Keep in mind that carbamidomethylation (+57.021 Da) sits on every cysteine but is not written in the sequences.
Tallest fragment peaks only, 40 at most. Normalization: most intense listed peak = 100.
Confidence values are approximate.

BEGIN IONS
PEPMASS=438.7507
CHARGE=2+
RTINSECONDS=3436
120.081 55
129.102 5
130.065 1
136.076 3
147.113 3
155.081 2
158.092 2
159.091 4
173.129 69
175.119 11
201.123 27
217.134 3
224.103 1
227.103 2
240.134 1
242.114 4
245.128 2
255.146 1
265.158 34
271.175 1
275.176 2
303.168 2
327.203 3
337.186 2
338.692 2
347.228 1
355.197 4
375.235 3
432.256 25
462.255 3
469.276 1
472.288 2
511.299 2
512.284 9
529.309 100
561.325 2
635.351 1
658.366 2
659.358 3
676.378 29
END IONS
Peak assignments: immonium F = 120.081; internal PG = 155.081; y1-NH3 = 158.092; a2 = 173.129; y1 = 175.119; b2 = 201.123; internal FP-CO = 217.134; internal PGS-H2O = 224.103; internal PGS = 242.114; internal FP = 245.128; y5++ = 265.158; y2-NH3 = 271.175; y6++ = 338.692; internal PGSL = 355.197; y3 = 375.235; y4 = 432.256; y5-H2O = 511.299; y5-NH3 = 512.284; y5 = 529.309; y6-H2O = 658.366; y6-NH3 = 659.358; y6 = 676.378
Best candidate: SLFPGSLR
Chance of being right: 99%
Cleavages seen: 5 of 7; Source protein: Rho guanine nucleotide exchange factor 33 (Arhgef33, Q8BW86); Residues: 315-322; Taxon: Mus musculus; Order not shown by the fragments: S1-L2, S6-L7

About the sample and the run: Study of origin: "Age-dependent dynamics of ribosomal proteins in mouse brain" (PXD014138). Organism(s): Mus musculus. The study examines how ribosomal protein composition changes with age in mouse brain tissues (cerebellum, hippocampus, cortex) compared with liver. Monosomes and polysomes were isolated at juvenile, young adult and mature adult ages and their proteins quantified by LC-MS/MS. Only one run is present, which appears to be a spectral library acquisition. Ribosome-enriched fractions briefly run into 1D SDS gel, reduced (DTT), alkylated (iodoacetamide), in-gel trypsin digested; nano-LC on 500 mm x 75 µm C18 column (Ultimate 3000) with Orbitrap Fusion, DDA and DIA acquisition. Digestion was done with trypsin. Instrument used: Orbitrap Fusion.